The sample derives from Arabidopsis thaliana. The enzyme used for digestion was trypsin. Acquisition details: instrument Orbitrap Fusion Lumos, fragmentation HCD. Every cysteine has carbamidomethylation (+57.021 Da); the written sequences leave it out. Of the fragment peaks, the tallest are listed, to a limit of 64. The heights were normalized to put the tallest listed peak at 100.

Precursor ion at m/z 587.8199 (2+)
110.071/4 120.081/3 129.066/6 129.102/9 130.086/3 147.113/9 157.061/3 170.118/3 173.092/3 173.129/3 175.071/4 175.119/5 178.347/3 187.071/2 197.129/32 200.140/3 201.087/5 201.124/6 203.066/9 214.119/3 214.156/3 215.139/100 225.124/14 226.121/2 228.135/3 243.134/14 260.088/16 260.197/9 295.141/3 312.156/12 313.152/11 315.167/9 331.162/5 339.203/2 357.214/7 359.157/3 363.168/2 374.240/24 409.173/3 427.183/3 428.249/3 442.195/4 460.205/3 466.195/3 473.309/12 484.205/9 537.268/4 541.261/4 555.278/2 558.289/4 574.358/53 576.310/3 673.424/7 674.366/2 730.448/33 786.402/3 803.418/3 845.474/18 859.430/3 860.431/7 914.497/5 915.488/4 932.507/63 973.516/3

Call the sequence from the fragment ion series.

The precursor's neutral mass is 1173.625 Da, given m/z 587.8199 and charge 2+.

From the C-terminus, the y series, with water plus one proton (19.018) as its origin:
y1 147.113: +128.095 = K
y2 260.197: +113.084 = L/I
y3 374.240: +114.043 = N
y4 473.309: +99.069 = V
y5 574.358: +101.049 = T
y6 673.424: +99.066 = V
y7 730.448: +57.024 = G
y8 845.474: +115.026 = D
y9 932.507: +87.033 = S
Taking the last y ion from MH+ leaves 242.13 = possibly E + L/I, or K + N

Partial sequence: (242.13 Da)SDGVTVNLK. L = Leu or Ile.

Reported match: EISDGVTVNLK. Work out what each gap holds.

EI weighs 242.127, for the gap of 242.13.
Total: 1173.624 Da calculated, 1173.625 Da from the precursor.

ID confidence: high
Peak labels:
y1 147.113
y2 260.197
y3 374.240
y4 473.309
y5 574.358
y6 673.424
y7 730.448
y8 845.474
y9 932.507
b2 243.134
y1-H2O 129.102
y1-NH3 130.086
y3-NH3 357.214
y9-H2O 914.497
y9-NH3 915.488
b2-H2O 225.124
b3-H2O 312.156
b4-H2O 427.183
b5-H2O 484.205
a2 215.139
IS-CO internal 173.129
SD-CO internal 175.071
NL-CO internal 200.140
IS internal 201.124
SD internal 203.066
VN internal 214.119
NL internal 228.135
SDG internal 260.088
TVN internal 315.167
SDGV internal 359.157
TVNL internal 428.249